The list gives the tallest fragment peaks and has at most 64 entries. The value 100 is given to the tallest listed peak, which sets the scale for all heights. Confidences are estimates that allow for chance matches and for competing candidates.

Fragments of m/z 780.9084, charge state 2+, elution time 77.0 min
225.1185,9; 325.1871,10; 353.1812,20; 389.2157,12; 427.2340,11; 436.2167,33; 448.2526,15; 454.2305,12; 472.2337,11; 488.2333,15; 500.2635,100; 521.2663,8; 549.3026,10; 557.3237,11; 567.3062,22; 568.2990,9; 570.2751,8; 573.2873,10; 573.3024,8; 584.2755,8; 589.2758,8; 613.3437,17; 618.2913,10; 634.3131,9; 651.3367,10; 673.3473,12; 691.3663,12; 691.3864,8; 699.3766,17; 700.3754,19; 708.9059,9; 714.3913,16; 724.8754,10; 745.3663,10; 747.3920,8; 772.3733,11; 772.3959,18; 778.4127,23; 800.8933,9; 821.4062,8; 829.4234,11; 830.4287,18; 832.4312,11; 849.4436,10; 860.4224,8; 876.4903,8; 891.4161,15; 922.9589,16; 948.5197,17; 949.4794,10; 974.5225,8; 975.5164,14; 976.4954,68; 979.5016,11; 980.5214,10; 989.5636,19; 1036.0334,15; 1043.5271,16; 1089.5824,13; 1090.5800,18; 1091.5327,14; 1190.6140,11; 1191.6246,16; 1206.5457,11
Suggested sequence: ELQTIFDTLPPMR
Match confidence: 0.99
PTMs: none; Precursor mass error: +0.3 ppm; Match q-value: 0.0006; Protein's organism: Homo sapiens
Marked peaks: 225.12 b2-H2O; 353.18 b3-H2O; 454.23 b4-H2O; 472.23 b4; 500.26 y4; 567.31 b5-H2O; 568.30 b5-NH3; 613.34 y5; 651.34 y11-NH3²⁺; 714.39 y6; 772.40 prec-NH3²⁺; 829.42 y7; 976.50 y8; 1043.53 b9-H2O; 1089.58 y9; 1190.61 y10; 1191.62 y10 isotope

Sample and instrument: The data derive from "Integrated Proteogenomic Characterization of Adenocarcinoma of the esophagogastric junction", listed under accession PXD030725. The analysed material came from Homo sapiens. Sample details: material: esophagogastric junction tissue. Digestion: trypsin. Data acquired on autoflex.